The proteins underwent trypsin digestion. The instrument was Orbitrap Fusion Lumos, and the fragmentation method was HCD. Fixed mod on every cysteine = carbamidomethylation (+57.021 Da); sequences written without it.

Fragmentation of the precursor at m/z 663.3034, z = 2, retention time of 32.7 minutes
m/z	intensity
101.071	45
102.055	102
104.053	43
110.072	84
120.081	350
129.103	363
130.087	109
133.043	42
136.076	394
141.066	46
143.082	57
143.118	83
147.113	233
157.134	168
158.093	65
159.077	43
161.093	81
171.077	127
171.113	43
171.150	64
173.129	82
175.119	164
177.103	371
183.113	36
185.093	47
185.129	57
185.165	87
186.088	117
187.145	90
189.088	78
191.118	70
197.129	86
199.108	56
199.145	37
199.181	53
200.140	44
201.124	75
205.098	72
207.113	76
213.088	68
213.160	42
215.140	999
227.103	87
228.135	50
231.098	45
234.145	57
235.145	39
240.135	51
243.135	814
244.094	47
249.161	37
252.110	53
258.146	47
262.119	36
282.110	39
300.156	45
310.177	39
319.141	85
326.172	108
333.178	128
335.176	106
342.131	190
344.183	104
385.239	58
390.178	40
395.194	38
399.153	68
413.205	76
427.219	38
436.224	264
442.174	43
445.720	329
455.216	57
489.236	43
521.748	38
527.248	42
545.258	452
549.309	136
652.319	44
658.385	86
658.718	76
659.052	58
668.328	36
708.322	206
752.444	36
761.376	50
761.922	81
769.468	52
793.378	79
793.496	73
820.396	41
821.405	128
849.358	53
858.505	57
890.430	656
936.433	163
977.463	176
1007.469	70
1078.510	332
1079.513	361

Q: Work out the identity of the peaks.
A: 102.055 (immonium E) | 120.081 (immonium F) | 129.103 (y1-H2O) | 130.087 (y1-NH3) | 136.076 (immonium Y) | 147.113 (y1) | 177.103 (a2) | 205.098 (b2) | 258.146 (y2-H2O) | 300.156 (int ADL) | 319.141 (b3) | 333.178 (y3) | 390.178 (b4) | 399.153 (int PDGE) | 489.236 (int DLYP) | 527.248 (y5-H2O) | 545.258 (y5) | 708.322 (y6) | 821.405 (y7) | 936.433 (y8) | 1007.469 (y9)

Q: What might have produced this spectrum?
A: GFNADLYPDGEK - 0.99

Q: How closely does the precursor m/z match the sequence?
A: Compared with the calculated m/z (663.3040), the error amounts to -1.0 ppm.

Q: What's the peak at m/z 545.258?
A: At m/z 545.258 the ion is y5, which denotes the last 5 residues (PDGEK), charge 1+.